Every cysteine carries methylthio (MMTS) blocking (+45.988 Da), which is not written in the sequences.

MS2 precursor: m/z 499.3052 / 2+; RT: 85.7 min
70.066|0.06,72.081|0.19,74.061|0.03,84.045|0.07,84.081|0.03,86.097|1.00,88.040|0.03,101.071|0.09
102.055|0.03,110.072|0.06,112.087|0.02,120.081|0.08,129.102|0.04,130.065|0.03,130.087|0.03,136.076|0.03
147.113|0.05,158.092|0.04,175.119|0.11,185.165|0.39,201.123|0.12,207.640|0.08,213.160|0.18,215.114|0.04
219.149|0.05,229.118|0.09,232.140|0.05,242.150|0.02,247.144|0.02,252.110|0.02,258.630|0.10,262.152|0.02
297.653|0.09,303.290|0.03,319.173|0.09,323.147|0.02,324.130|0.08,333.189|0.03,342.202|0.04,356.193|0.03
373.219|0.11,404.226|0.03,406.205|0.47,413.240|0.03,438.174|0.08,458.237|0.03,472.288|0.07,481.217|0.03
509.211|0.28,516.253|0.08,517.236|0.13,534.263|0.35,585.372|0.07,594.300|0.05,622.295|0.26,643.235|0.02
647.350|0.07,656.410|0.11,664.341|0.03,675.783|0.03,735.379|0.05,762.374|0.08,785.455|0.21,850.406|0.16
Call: LVEALVPTR
Match confidence: 99%
Mods: none
Error: -0.9 ppm
Intensity explained: 47%
Bonds covered: 6 of 8
Peak annotations:
- 175.119: y1
- 373.219: y3
- 472.288: y4
- 585.372: y5
- 656.410: y6
- 785.455: y7
- 213.160: b2
- 342.202: b3
- 413.240: b4
- 158.092: y1-NH3
- 356.193: y3-NH3
- 185.165: a2
- 201.123: int. VE-CO
- 229.118: int. VE
- 70.066: immonium P
- 72.081: immonium V
- 74.061: immonium T
- 84.045: immonium E-H2O
- 86.097: immonium L/I
- 102.055: immonium E
- 112.087: immonium R-NH3

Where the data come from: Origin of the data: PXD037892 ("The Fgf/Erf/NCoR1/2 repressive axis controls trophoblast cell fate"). The sample comes from Mus musculus. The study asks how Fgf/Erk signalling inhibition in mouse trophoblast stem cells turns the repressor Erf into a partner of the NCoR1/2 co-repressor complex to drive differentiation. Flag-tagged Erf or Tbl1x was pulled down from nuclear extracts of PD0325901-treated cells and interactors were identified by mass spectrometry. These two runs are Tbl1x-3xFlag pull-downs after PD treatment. Experimental condition: strain: TSGFP trophoblast stem cell line; material: trophoblast stem cells; genotype: Tbl1x-3xFlag overexpression; treatment: PD0325901; dose: 3 µM; extract: anti-FLAG co-immunoprecipitation of nuclear extract, on-bead digest; method: Q Exactive HF. Digestion of the proteins employed trypsin. Fragmented using HCD.